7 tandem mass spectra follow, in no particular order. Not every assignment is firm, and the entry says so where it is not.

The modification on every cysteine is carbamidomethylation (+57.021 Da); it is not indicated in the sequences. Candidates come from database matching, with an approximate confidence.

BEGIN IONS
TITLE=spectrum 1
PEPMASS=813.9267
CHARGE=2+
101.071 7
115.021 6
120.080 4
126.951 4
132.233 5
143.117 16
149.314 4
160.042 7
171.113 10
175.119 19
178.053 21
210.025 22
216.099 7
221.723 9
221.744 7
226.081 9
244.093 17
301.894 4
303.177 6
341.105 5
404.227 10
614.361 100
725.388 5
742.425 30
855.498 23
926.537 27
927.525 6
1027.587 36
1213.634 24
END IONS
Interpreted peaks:
  614.361 y5
  1027.587 y9
  742.425 y6
  926.537 y8
  1213.634 y11
  855.498 y7
  175.119 y1
  244.093 int(NE)
  143.117 a2
  404.227 y3
  171.113 b2
  226.081 int(NE-H2O)
  216.099 int(NE-CO)
  101.071 imm Q
  303.177 y2
  725.388 y6-NH3
Sequences that fit:
* GLNEGETALQPLTQR (99%)
Calculated monoisotopic mass: 1625.8373 Da
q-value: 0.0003

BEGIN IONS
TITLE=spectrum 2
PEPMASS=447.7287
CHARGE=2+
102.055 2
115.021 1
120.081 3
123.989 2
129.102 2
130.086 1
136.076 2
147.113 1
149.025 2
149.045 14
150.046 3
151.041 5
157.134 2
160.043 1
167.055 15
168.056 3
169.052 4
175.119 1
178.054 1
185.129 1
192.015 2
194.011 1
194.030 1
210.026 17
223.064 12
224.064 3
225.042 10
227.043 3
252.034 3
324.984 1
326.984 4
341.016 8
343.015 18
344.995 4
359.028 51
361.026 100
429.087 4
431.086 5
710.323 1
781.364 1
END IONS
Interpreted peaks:
  120.081 imm F
  157.134 a2
  102.055 imm E
  781.364 y7
  175.119 y1
  185.129 b2
  710.323 y6
Sequences that fit:
* LAEAFGMR (90%)
Calculated monoisotopic mass: 893.4429 Da
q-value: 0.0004

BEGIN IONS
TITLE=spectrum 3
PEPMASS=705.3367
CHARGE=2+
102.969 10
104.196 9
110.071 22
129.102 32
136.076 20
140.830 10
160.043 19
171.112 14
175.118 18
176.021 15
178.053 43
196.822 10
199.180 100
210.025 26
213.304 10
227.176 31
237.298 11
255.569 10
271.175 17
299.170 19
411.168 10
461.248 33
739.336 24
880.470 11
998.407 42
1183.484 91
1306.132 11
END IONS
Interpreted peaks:
  199.180 a2
  1183.484 y13
  998.407 y10
  461.248 y5
  227.176 b2
  739.336 y7
  136.076 imm Y
  299.170 int(LGGA)
  175.118 y1
  171.112 int(LG)
Sequences that fit:
* ILGGASGDYDAGGTR (90%)
Calculated monoisotopic mass: 1408.6583 Da
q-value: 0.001

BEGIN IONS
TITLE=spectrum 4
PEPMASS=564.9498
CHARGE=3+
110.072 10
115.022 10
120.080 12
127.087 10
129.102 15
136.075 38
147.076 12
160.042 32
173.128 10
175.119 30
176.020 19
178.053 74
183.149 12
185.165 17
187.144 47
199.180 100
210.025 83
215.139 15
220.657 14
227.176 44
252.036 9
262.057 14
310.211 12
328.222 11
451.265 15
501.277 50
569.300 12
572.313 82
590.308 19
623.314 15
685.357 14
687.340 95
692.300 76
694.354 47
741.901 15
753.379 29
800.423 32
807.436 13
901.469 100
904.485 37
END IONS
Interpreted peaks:
  687.340 y12²⁺
  692.300 b5
  501.277 y9²⁺
  694.354 y6
  136.075 imm Y
  904.485 y8
  175.119 y1
  623.314 y5
  451.265 y3
  807.436 y7
Sequences that fit:
* YRDEQPPLAGDYIR (99%)
Calculated monoisotopic mass: 1691.8267 Da
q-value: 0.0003

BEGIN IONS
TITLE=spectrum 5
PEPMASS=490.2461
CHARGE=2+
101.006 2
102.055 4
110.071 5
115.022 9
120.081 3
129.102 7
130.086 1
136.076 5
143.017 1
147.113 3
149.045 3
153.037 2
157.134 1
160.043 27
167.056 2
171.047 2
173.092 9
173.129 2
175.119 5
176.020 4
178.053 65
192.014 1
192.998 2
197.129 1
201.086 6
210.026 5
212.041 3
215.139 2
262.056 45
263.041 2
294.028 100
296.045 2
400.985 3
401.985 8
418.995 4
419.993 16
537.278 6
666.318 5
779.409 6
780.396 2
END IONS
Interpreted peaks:
  173.092 a2
  201.086 b2
  537.278 y4
  779.409 y6
  666.318 y5
  175.119 y1
  102.055 imm E
  120.081 imm F
Sequences that fit:
* AELESQFR (90%)
Calculated monoisotopic mass: 978.4771 Da
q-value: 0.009

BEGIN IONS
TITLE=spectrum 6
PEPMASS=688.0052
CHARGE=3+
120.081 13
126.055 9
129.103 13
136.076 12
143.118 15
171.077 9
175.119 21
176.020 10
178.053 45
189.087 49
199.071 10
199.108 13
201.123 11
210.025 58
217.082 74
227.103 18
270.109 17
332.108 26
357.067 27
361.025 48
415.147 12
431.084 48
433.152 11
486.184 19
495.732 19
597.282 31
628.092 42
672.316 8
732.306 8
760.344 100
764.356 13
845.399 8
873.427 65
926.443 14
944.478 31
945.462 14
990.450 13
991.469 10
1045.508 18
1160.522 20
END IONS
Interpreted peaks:
  175.119 y1
  495.732 y8²⁺
  990.450 y8
  764.356 y6
  201.123 b2
Sequences that fit:
* LSSIKEEEGVPEAEEM[+15.9949]IR (60%)
* something else (40%)

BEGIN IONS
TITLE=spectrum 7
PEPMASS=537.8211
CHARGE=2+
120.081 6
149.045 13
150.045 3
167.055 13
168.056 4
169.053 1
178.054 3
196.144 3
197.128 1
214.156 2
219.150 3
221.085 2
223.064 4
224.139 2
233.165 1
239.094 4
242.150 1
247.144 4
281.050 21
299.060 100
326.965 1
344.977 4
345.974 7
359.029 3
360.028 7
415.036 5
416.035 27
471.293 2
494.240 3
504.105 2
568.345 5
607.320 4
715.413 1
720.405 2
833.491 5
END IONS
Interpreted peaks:
  833.491 y7
  607.320 y5
  494.240 y4
  214.156 a2
  224.139 b2-H2O
  720.405 y6
  242.150 b2
Sequences that fit:
* QLLLLSMTR (90%)
Calculated monoisotopic mass: 1073.6267 Da
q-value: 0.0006

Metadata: Digested with trypsin. The mass spectrometer was Orbitrap Fusion. Fragment peaks have been charge-reduced to 1+ wherever their charge could be determined.